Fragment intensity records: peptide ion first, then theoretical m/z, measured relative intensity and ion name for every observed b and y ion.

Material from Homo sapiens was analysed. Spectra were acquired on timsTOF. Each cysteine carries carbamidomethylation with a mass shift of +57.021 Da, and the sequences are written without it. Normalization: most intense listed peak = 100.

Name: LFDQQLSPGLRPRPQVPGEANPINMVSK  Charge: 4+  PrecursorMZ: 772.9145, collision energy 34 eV
(234.1448, 25) "y2"
(261.1598, 75) "b2"
(333.2133, 33) "y3"
(376.1867, 61) "b3"
(464.2537, 20) "y4"
(504.2453, 55) "b4"
(578.2966, 73) "y5"
(580.2924, 40) "y11^2+"
(632.3038, 87) "b5"
(691.3807, 35) "y6"
(745.3879, 35) "b6"
(788.4335, 92) "y7"
(902.4764, 29) "y8"
(917.0101, 100) "b16^2+"
(965.5365, 72) "b17^2+"
(994.0472, 33) "b18^2+"
(1058.5685, 74) "b19^2+"
(1094.0870, 42) "b20^2+"
(1151.1085, 50) "b21^2+"
(1172.6313, 28) "y22^2+"

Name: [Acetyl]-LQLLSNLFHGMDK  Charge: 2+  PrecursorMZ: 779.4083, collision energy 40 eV
(284.1605, 66) "b2"
(397.2445, 100) "b3"
(450.2017, 36) "y4"
(510.3286, 65) "b4"
(587.2606, 31) "y5"
(597.3607, 37) "b5"
(711.4036, 36) "b6"
(734.3290, 26) "y6"
(824.4876, 26) "b7"
(847.4131, 41) "y7"
(961.4560, 21) "y8"
(971.5560, 23) "b8"
(1048.4880, 57) "y9"
(1108.6150, 27) "b9"
(1161.5721, 23) "y10"
(1274.6561, 11) "y11"
(1402.7147, 21) "y12"

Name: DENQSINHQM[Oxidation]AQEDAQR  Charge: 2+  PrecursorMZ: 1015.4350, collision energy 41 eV
(374.2146, 43) "y3"
(746.3428, 81) "y6"
(801.3373, 93) "b7"
(938.3962, 100) "b8"
(1092.4739, 49) "y9"
(1213.4902, 18) "b10"

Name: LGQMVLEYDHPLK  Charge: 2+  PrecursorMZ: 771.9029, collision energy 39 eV
(299.1714, 55) "b3"
(357.2496, 26) "y3"
(430.2119, 46) "b4"
(494.3085, 34) "y4"
(529.2803, 67) "b5"
(609.3355, 59) "y5"
(642.3643, 80) "b6"
(771.4069, 64) "b7"
(772.3988, 92) "y6"
(901.4414, 29) "y7"
(934.4703, 17) "b8"
(1014.5255, 100) "y8"
(1049.4972, 25) "b9"
(1113.5939, 15) "y9"
(1186.5562, 14) "b10"
(1244.6344, 15) "y10"
(1372.6930, 17) "y11"
(1429.7144, 27) "y12"

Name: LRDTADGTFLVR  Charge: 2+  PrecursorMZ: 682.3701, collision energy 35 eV
(270.1924, 100) "b2"
(486.2671, 69) "b4"
(534.3398, 76) "y4"
(672.3311, 95) "b6"
(692.4090, 70) "y6"
(729.3526, 84) "b7"
(807.4359, 60) "y7"
(830.4003, 78) "b8"
(977.4687, 83) "b9"
(979.5208, 58) "y9"
(1090.5527, 67) "b10"
(1094.5476, 60) "y10"
(1250.6488, 46) "y11"

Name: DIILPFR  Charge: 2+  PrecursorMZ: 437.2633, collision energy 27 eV
(229.1183, 8) "b2"
(322.1874, 3) "y2"
(342.2024, 8) "b3"
(419.2401, 72) "y3"
(455.2864, 6) "b4"
(532.3242, 64) "y4"
(645.4083, 100) "y5"

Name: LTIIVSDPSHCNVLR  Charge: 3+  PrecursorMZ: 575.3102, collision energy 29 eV
(215.1390, 23) "b2"
(328.2231, 25) "b3"
(399.7056, 24) "y6^2+"
(441.3072, 13) "b4"
(443.2216, 47) "y7^2+"
(491.7480, 35) "y8^2+"
(532.2928, 10) "b10^2+"
(549.2615, 42) "y9^2+"
(592.7775, 53) "y10^2+"
(642.3117, 63) "y11^2+"
(661.3450, 12) "y5"
(698.8537, 100) "y12^2+"
(755.3958, 46) "y13^2+"
(798.4039, 11) "y6"
(805.9196, 38) "y14^2+"
(885.4360, 12) "y7"
(982.4887, 7) "y8"
(1097.5156, 36) "y9"
(1184.5477, 21) "y10"
(1283.6161, 17) "y11"

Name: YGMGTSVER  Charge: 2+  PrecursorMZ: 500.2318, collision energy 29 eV
(221.0921, 4) "b2"
(304.1616, 11) "y2"
(352.1326, 4) "b3"
(403.2299, 11) "y3"
(409.1540, 4) "b4"
(490.2620, 16) "y4"
(510.2017, 6) "b5"
(591.3097, 23) "y5"
(597.2337, 4) "b6"
(648.3311, 98) "y6"
(696.3021, 14) "b7"
(779.3716, 21) "y7"
(825.3447, 6) "b8"
(836.3931, 100) "y8"

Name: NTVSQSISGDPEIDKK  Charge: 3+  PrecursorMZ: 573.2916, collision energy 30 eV
(216.0979, 18) "b2"
(275.2078, 16) "y2"
(315.1663, 11) "b3"
(365.2107, 26) "y6^2+"
(390.2347, 23) "y3"
(402.1983, 14) "b4"
(422.7242, 25) "y7^2+"
(494.7509, 47) "y9^2+"
(503.3188, 16) "y4"
(594.8090, 25) "y11^2+"
(617.2889, 5) "b6"
(632.3614, 19) "y5"
(658.8383, 22) "y12^2+"
(702.3542, 20) "y13^2+"
(729.4141, 100) "y6"
(730.3730, 12) "b7"
(751.8885, 19) "y14^2+"
(786.3810, 10) "b15^2+"
(802.4123, 17) "y15^2+"
(844.4411, 18) "y7"
(901.4625, 14) "y8"
(988.4946, 26) "y9"
(989.4534, 10) "b10"
(1101.5786, 8) "y10"
(1188.6107, 9) "y11"
(1215.5488, 10) "b12"
(1403.7013, 5) "y13"

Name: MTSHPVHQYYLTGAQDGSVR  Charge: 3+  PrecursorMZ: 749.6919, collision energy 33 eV
(445.7200, 52) "y9^2+"
(457.1864, 40) "b4"
(459.7162, 49) "b8^2+"
(533.2678, 48) "y5"
(541.2478, 60) "b9^2+"
(622.7795, 100) "b10^2+"
(661.3264, 46) "y6"
(665.3253, 43) "y12^2+"
(679.3215, 46) "b11^2+"
(729.8453, 34) "b12^2+"
(732.3635, 20) "y7"
(758.3561, 66) "b13^2+"
(789.3849, 11) "y8"
(790.3665, 32) "b7"
(793.8746, 36) "b14^2+"
(890.4326, 46) "y9"
(1003.5167, 34) "y10"
(1007.9901, 20) "y18^2+"
(1166.5801, 28) "y11"
(1244.5518, 45) "b10"
(1329.6433, 40) "y12"
(1357.6357, 16) "b11"

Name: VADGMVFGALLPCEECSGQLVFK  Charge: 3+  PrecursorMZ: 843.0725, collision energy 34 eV
(286.1397, 19) "b3"
(294.1812, 19) "y2"
(393.2496, 7) "y3"
(469.7419, 20) "y8^2+"
(474.2017, 14) "b5"
(506.3337, 8) "y4"
(534.2631, 23) "y9^2+"
(573.2701, 20) "b6"
(598.7844, 12) "y10^2+"
(634.3923, 16) "y5"
(678.7997, 41) "y11^2+"
(691.4138, 11) "y6"
(720.3385, 12) "b7"
(727.3262, 100) "y12^2+"
(777.3600, 12) "b8"
(778.4457, 8) "y7"
(783.8682, 17) "y13^2+"
(848.3971, 39) "b9"
(875.9288, 24) "y15^2+"
(904.4395, 12) "y16^2+"
(938.4764, 17) "y8"
(961.4811, 21) "b10"
(977.9737, 11) "y17^2+"
(1027.5079, 16) "y18^2+"
(1067.5190, 14) "y9"
(1074.5652, 34) "b11"
(1093.0282, 9) "y19^2+"
(1179.0524, 7) "y21^2+"
(1196.5616, 17) "y10"
(1453.6450, 13) "y12"
(1566.7291, 17) "y13"

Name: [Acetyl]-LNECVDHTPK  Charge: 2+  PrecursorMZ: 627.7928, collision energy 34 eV
(244.1656, 100) "y2"
(270.1448, 48) "b2"
(345.2133, 60) "y3"
(399.1874, 55) "b3"
(482.2722, 45) "y4"
(559.2181, 41) "b4"
(597.2991, 23) "y5"
(658.2865, 19) "b5"
(696.3675, 48) "y6"
(773.3134, 52) "b6"
(856.3982, 51) "y7"
(985.4407, 44) "y8"
(1011.4200, 13) "b8"
(1099.4836, 58) "y9"

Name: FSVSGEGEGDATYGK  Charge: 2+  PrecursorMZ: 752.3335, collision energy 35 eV
(204.1343, 6) "y2"
(235.1077, 16) "b2"
(334.1761, 7) "b3"
(367.1976, 25) "y3"
(421.2082, 19) "b4"
(468.2453, 29) "y4"
(478.2296, 4) "b5"
(539.2824, 19) "y5"
(607.2722, 26) "b6"
(654.3093, 2) "y6"
(664.2937, 9) "b7"
(711.3308, 53) "y7"
(793.3363, 6) "b8"
(840.3734, 14) "y8"
(850.3577, 5) "b9"
(897.3948, 100) "y9"
(965.3847, 10) "b10"
(1026.4375, 24) "y10"
(1036.4218, 5) "b11"
(1083.4589, 73) "y11"
(1137.4695, 12) "b12"
(1170.4910, 98) "y12"
(1269.5593, 11) "y13"
(1300.5328, 5) "b13"
(1356.5914, 13) "y14"
(1357.5543, 2) "b14"